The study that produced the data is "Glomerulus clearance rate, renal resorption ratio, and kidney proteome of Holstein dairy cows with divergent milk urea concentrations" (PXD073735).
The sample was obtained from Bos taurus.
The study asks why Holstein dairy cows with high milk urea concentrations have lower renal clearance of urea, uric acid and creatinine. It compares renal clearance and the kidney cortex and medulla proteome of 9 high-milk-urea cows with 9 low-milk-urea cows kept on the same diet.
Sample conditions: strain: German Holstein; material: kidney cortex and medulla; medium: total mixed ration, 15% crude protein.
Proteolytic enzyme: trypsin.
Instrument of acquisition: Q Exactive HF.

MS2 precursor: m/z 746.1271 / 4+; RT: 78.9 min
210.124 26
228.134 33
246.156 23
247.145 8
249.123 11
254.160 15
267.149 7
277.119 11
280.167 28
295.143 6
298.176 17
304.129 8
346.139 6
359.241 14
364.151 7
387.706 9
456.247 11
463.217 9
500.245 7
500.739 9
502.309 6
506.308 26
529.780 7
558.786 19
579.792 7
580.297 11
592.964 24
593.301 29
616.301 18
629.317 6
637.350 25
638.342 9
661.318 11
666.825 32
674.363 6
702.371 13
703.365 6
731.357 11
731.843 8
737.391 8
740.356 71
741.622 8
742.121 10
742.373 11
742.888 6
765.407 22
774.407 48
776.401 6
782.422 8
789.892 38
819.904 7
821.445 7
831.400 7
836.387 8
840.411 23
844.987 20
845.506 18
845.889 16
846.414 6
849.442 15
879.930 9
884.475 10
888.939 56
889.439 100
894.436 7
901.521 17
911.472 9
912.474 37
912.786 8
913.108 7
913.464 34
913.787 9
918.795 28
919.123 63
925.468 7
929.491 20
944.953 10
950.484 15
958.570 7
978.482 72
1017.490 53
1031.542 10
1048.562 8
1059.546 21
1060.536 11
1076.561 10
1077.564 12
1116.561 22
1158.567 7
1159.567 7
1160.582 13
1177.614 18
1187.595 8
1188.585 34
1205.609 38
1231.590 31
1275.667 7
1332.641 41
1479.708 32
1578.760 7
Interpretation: QVPRPGFFFEPTVFTDVQDHMFIAR - firm, 99%
PTMs: none | Calculated monoisotopic mass: 2980.4694 Da | Precursor error: +3.3 ppm | Share of listed intensity explained: 76% | Source protein: 10-formyltetrahydrofolate dehydrogenase (ALDH1L1, E1BMG9) | Protein's organism: Bos taurus
Identified fragments: y7 889.44; y12++ 740.36; y23+++ M+1 919.12; y15++ 888.94; y8 1017.49; y6 774.41; y11 1332.64; b10 1205.61; y13++ 789.89; b8-NH3 912.47; b10-NH3 1188.59; b2 228.13; y12 1479.71; y11++ 666.83; y10 1231.59; y15+++ M+1 593.30; y23+++ 918.80; internal-PTV-H2O 280.17; y4 506.31; b2-H2O 210.12; y5 637.35; y15+++ 592.96; y2 246.16; y14++ 840.41; y9 1116.56; b7-NH3 765.41; b9-NH3 1059.55; b8 929.49; y9++ 558.79; a10 1177.61; y10++ 616.30; internal-PTV 298.18; internal-PR 254.16; y3 359.24; b12++ 702.37; b9 M+1 1077.56; internal-FT 249.12; internal-FE 277.12; internal-PTVFTD 661.32; b8-H2O++ 456.25; y12-H2O++ 731.36; b9 1076.56; y16-NH3++ 944.95; y15-H2O++ 879.93; b8-H2O 911.47; y8-NH3++ 500.74; y6++ 387.71; internal-VFTD 463.22; b23+++ 912.79; internal-VF 247.15; y12-NH3++ 731.84; p-H2O++++ 741.62; b10-H2O 1187.60; b7 782.42; internal-FF-CO 267.15; internal-FTD 364.15; y8-H2O++ 500.25; y13 1578.76; y14-H2O++ 831.40; b9-H2O++ 529.78; internal-FTD-H2O 346.14; internal-FF 295.14; b13-H2O++ 742.89